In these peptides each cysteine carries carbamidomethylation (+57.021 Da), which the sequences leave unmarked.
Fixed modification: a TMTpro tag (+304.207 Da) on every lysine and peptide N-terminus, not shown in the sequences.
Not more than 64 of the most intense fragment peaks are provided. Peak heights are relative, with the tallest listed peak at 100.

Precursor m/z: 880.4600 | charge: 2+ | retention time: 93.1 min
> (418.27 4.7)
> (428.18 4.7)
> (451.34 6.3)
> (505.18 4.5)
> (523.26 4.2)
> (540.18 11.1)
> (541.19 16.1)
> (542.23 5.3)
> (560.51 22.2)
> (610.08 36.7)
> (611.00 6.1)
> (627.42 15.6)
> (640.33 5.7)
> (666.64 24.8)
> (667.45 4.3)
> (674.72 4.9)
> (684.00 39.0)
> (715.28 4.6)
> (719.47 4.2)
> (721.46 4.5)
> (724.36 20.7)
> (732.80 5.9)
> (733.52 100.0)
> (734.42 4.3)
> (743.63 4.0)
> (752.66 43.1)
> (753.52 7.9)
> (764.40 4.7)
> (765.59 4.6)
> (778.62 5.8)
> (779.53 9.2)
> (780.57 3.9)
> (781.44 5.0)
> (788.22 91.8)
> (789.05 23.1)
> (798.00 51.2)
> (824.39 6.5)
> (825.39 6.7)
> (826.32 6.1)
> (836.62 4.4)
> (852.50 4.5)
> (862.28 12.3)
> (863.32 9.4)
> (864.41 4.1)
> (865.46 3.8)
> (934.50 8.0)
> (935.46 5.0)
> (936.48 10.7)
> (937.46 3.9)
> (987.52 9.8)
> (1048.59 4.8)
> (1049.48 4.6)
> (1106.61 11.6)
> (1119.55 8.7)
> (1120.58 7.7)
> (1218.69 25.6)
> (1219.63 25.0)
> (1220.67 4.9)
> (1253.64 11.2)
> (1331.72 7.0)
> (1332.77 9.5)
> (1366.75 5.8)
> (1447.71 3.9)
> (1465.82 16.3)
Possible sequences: {"ISDTGSAGLM(ox)LVEF": "90%"}
Calculated mass: 1758.9034 Da; Mass error: +1.1 ppm; Explained intensity: 10%; Backbone bonds with an ion: 9 of 13; Neutral mass: 1758.905 Da; Specificity: one end was not made by the enzyme
Ions assigned:
1465.82	b12
1106.61	b9
1253.64	b10
936.48	b7
824.39	y7
778.62	b5
1366.75	b11
418.27	b1
721.46	b4
505.18	b2
937.46	b7 isotope
1447.71	b12-H2O

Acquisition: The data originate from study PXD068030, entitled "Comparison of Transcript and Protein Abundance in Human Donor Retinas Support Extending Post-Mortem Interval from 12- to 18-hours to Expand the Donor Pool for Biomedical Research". The sample was sourced from Homo sapiens. Conditions of this sample: material: retina (macular punch inferior to fovea); mixed in multiplex: post-mortem interval 12 h and 18 h, 7 donors; fraction: high pH fraction 23% acetonitrile. enzyme=trypsin. The measurements used Orbitrap Eclipse as the mass spectrometer and CID for fragmentation. MS2 resolution: low (0.5 m/z tolerance).